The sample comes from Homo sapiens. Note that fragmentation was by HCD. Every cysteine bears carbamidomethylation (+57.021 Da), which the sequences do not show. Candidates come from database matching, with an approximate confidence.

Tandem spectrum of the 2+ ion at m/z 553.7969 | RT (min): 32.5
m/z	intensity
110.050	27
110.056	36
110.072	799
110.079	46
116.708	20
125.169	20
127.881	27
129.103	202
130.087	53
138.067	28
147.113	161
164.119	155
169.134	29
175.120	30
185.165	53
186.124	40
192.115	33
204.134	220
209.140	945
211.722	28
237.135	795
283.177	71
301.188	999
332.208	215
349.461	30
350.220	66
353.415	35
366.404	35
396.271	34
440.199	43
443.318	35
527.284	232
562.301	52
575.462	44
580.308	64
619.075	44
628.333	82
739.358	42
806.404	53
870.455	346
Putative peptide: HVIETPEPGK, 0.99
Modifications: none | Molecular formula: C49H79N13O16 | Monoisotopic mass: 1105.5768 Da | Species: Homo sapiens | Residues whose order the peaks leave open: H1-V2, P6-E7
Fragment matches: 110.072 -> Imm-H, 129.103 -> y1-H2O, 130.087 -> y1-NH3, 147.113 -> y1, 186.124 -> y2-H2O, 204.134 -> y2, 209.140 -> a2, 237.135 -> b2, 283.177 -> y3-H2O, 301.188 -> y3, 332.208 -> b3-H2O, 350.220 -> b3, 527.284 -> y5, 562.301 -> b5-H2O, 580.308 -> b5, 628.333 -> y6, 739.358 -> y7-H2O, 806.404 -> b7, 870.455 -> y8